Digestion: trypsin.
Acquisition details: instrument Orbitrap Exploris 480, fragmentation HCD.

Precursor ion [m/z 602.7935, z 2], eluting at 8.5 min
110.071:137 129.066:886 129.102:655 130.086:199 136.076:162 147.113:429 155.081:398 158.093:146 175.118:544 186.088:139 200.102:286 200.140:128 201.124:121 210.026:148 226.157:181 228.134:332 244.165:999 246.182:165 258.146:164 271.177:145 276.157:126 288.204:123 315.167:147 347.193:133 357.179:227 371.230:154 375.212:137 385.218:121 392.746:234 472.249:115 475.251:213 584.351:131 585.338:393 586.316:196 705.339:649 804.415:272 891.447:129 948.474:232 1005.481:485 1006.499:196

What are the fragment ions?
b2 129.066; y1-H2O 129.102; y6 705.339; y10 1005.481; y1 147.113; b3 200.102; y7 804.415; y9 948.474; y4 475.251; y1-NH3 130.086; y2-H2O 258.146; int. AGG 186.088; y3 347.193; y8 891.447; y2 276.157

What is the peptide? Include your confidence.
#1 GAAGGSVTEQAEK: 99%

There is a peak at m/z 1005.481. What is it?
m/z 1005.481 is y10: the last 10 residues (GGSVTEQAEK), charge 1+.